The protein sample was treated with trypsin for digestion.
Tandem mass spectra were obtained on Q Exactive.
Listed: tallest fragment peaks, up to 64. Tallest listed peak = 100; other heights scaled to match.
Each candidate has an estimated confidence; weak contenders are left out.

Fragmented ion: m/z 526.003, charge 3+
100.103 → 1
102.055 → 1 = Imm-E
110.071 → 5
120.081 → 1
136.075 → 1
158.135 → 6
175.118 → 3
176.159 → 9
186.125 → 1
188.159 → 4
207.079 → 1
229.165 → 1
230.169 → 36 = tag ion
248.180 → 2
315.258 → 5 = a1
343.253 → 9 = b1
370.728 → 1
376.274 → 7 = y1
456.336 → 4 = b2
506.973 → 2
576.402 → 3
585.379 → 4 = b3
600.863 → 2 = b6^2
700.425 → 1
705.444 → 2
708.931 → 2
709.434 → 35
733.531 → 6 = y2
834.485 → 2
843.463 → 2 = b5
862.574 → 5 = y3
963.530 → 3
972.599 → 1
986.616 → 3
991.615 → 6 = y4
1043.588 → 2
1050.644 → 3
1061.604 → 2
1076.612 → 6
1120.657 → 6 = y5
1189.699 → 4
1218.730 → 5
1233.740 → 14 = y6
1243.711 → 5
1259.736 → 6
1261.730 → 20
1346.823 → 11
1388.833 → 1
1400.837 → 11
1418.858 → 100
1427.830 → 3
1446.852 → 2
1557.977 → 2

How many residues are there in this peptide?
7 residues long.

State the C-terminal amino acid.
Residue: lysine (K).

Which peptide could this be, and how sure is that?
(tmt)-LLEEEK(tmt)K(tmt) - 0.99